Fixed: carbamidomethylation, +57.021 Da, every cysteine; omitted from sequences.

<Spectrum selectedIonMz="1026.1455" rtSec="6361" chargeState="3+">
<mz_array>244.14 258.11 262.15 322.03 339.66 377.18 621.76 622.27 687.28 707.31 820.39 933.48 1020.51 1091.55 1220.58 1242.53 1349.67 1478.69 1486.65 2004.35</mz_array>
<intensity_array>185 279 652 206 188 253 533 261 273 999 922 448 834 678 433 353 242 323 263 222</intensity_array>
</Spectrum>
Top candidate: GIMTGHEECVQMLLEQEASILCK(ac)DSR [0.90]
Mods: acetylation on K23
Chemical formula: C126H210N36O45S4
Calculated monoisotopic mass: 3075.4134 Da
Precursor error: +0.4 ppm
Matched intensity: 81%
Organism: Mus musculus
Order taken from the database: G1-Q11, L14-Q16, C22-K23, S25-R26
Peak identities: 707.31 [y5], 820.39 [y6], 1020.51 [y8], 1091.55 [y9], 262.15 [y2], 621.76 [b11^2], 933.48 [y7], 1220.58 [y10], 1242.53 [b11], 258.11 [internal-EQ], 687.28 [b12^2], 1486.65 [b13], 377.18 [y3]

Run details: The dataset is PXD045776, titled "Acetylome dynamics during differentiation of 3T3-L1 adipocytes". Material from Mus musculus was analysed. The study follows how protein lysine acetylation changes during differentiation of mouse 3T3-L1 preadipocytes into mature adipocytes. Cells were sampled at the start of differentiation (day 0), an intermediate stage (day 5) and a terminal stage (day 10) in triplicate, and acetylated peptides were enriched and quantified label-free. Sample conditions: strain: 3T3-L1; material: differentiating adipocyte cells; extract: acetyl-lysine peptide immunoaffinity enrichment. Proteins were digested with trypsin. Instrument of acquisition: Q Exactive HF.